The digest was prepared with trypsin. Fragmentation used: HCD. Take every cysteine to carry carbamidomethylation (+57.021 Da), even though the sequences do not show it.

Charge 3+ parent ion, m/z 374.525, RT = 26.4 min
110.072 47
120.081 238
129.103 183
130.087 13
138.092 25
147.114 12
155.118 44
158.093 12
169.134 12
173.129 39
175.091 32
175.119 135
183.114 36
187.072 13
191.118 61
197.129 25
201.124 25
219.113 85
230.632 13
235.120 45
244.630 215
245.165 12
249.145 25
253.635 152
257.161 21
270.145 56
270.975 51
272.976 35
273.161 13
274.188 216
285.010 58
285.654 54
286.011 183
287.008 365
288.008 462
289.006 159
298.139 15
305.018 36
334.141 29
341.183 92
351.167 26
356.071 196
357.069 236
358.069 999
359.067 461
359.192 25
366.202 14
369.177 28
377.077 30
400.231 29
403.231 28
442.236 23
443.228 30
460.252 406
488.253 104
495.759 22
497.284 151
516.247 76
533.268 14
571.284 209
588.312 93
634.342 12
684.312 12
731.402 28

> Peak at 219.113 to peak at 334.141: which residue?
The residue mass of aspartate (D) is 115.027, which matches the gap of 115.028.

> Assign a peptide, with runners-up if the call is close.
{"FADTVQGEVR": "99%"}

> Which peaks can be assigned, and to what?
120.081 -> Imm-F, 158.093 -> y1-NH3, 175.119 -> y1, 191.118 -> a2, 219.113 -> b2, 230.632 -> y4^2+, 257.161 -> y2-NH3, 274.188 -> y2, 285.654 -> y5-H2O^2+, 334.141 -> b3, 403.231 -> y3, 443.228 -> y4-NH3, 460.252 -> y4, 516.247 -> b5-H2O, 571.284 -> y5-NH3, 588.312 -> y5

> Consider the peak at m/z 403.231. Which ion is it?
m/z 403.231 = y3; the last 3 residues (EVR), charge 1+.

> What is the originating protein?
Ketimine reductase mu-crystallin (CRYM, Q14894), residues 177 to 186.

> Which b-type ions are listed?
b2 and b3.

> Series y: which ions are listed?
y1, y2, y3, y4 and y5.